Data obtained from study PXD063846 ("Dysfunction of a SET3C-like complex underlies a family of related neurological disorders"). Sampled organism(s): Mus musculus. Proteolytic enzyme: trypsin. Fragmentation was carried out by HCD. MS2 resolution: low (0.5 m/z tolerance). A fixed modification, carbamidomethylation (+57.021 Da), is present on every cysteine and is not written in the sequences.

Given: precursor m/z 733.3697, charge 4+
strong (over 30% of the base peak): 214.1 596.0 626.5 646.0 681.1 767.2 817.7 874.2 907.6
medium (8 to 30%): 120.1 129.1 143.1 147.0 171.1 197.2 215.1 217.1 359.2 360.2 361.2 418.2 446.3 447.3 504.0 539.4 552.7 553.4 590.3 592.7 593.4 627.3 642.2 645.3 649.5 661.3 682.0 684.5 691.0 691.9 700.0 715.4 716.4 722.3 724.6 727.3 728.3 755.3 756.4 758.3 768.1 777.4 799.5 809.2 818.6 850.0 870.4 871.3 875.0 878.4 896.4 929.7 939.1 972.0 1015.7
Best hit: HM(ox)DGGQIDGQEITATAVLAPW(kyn)PRPPPR
ID confidence: 85%
Next best: something unlisted (15%)
Modifications: oxidation on M2 and oxidation to kynurenine on W21
Matched intensity: 37%
Bond coverage: 10 of 26
Identified fragments:
143.1: b2²⁺
592.7: b11²⁺
596.0: y10²⁺
626.5: y17³⁺
642.2: b6
649.5: b12²⁺
681.1: y12²⁺
700.0: b13²⁺
755.3: b7
756.4: b7 M+1
767.2: y14²⁺
817.7: y15²⁺
870.4: b8
874.2: y16²⁺